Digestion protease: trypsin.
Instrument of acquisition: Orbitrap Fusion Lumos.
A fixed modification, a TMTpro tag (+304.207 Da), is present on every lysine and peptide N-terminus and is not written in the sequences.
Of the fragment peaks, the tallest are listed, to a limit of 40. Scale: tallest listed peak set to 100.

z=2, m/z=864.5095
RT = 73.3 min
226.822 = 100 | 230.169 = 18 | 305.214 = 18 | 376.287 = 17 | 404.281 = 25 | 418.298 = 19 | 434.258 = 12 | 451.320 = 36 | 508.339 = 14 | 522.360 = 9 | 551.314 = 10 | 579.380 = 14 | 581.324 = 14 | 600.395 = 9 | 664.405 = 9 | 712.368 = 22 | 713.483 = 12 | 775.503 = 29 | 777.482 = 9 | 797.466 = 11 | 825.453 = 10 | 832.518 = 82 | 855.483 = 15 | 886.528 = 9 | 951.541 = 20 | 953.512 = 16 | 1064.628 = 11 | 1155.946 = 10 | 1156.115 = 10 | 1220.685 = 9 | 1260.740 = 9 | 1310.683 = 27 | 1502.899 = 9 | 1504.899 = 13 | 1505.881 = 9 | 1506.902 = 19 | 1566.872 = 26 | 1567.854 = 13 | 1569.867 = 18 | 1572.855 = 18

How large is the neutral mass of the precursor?
1727.004 Da, obtained as 2 × (m/z − 1.00728).

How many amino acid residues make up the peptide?
The peptide is 11 residues long.

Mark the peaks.
y1 451.320
y2 508.339
y7 951.541
y8 1064.628
b1 404.281
b2 551.314
b3 664.405
b4 777.482
b9 1220.685
y10-CH4SO 1260.740
b4-CH4SO 713.483
a1 376.287
precursor-CH4SO++ 832.518
whole tag 305.214

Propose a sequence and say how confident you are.
VM[Oxidation]LLGSGELGK
Conf.: 0.90

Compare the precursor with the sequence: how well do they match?
The theoretical value, m/z 864.5147, yields a relative error of -6.0 ppm.

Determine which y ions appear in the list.
y1, y2, y7 and y8.

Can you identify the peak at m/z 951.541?
The peak at m/z 951.541 belongs to y7, i.e. the last 7 residues (GSGELGK), charge 1+.